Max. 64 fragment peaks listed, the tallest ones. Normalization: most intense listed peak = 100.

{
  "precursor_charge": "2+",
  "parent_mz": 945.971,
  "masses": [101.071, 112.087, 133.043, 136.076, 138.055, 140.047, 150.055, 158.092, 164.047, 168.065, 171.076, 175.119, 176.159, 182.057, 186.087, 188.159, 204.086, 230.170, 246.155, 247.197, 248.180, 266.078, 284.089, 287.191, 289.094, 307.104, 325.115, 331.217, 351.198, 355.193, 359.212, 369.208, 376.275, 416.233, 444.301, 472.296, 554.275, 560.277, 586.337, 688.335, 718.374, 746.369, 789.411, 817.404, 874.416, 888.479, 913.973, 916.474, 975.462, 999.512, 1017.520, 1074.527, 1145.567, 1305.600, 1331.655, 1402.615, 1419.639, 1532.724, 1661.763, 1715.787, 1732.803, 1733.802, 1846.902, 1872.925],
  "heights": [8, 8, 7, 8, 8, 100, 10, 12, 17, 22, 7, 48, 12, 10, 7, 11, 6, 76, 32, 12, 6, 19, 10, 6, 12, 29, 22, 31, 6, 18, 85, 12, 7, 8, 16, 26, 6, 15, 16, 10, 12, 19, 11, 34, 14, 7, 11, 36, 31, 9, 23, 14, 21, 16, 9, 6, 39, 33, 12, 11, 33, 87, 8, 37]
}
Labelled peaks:
| m/z | ion |
|---|---|
| 175.119 | y1 |
| 246.155 | y2 |
| 560.277 | y5 |
| 688.335 | y6 |
| 874.416 | y7 |
| 975.462 | y8 |
| 1074.527 | y9 |
| 1145.567 | y10 |
| 1305.600 | y11 |
| 1419.639 | y12 |
| 1532.724 | y13 |
| 359.212 | b1 |
| 472.296 | b2 |
| 586.337 | b3 |
| 746.369 | b4 |
| 817.404 | b5 |
| 916.474 | b6 |
| 1017.520 | b7 |
| 1331.655 | b9 |
| 158.092 | y1-NH3 |
| 1402.615 | y12-NH3 |
| 999.512 | b7-H2O |
| 331.217 | a1 |
| 444.301 | a2 |
| 718.374 | a4 |
| 789.411 | a5 |
| 888.479 | a6 |
| 186.087 | internal QG |
| 101.071 | imm(Q) |
| 112.087 | imm(R-NH3) |
| 133.043 | imm(C(cam)) |
| 230.170 | tag ion |
Proposed peptide: (tmt)-EINC(cam)AVTWQGQEAR (almost certain)
PTMs: a TMT 6/10/11-plex tag on the N-terminus and carbamidomethylation on C4 | Elemental formula: C77[13C]4H128N23[15N]O26S | Theoretical neutral mass: 1889.9257 Da | Explained intensity: 56% | Source protein: PH domain-containing protein (NEMVEDRAFT_v1g224473, A7TAE6) | Residues the ladder does not order: G10-E12

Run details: Sample species: Nematostella vectensis. Sample conditions: material: decellularized mesoglea (extracellular matrix). Protein digestion was performed with trypsin. The data come from Q Exactive.